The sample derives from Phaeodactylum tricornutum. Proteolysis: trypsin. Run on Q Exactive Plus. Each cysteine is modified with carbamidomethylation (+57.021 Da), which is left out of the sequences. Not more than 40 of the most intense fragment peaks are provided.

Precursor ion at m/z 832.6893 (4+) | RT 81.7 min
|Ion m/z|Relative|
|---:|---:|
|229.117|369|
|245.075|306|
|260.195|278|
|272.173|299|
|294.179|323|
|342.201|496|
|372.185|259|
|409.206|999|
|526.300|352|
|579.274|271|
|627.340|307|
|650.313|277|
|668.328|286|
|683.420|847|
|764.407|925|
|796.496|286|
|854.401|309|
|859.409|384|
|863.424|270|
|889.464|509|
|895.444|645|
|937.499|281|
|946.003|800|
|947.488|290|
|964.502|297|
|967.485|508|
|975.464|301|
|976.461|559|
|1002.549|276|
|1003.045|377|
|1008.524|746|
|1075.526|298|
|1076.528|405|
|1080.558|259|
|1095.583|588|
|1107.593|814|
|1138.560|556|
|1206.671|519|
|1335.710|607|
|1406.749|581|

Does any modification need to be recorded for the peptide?
Modifications to report: none.

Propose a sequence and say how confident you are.
IIDEPPVDSTAWLLNSGLAEVVLMHTHEIK (confidence 0.99)

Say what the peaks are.
- 229.117: int(ID)
- 245.075: int(DE)
- 260.195: y2+
- 294.179: int(PPV)
- 342.201: b3+
- 372.185: int(LNSG)
- 409.206: int(PPVD)
- 526.300: y4+
- 627.340: y5+
- 764.407: b7+
- 889.464: y16++
- 895.444: y7+
- 937.499: y17-NH3++
- 946.003: y17++
- 1002.549: y18++
- 1003.045: y18++ 13C
- 1008.524: y8+
- 1095.583: y19++
- 1107.593: y9+
- 1138.560: b11+
- 1206.671: y10+
- 1335.710: y11+
- 1406.749: y12+

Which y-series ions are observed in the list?
y2, y4, y5, y7, y8, y9, y10, y11, y12, y16, y17, y18 and y19.

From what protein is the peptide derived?
Uncharacterized protein (PHATR_43934, B5Y4T6), residues 6 to 35.

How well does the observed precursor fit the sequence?
The error is +1.8 ppm, given a calculated m/z of 832.6878.

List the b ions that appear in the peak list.
b3, b7 and b11.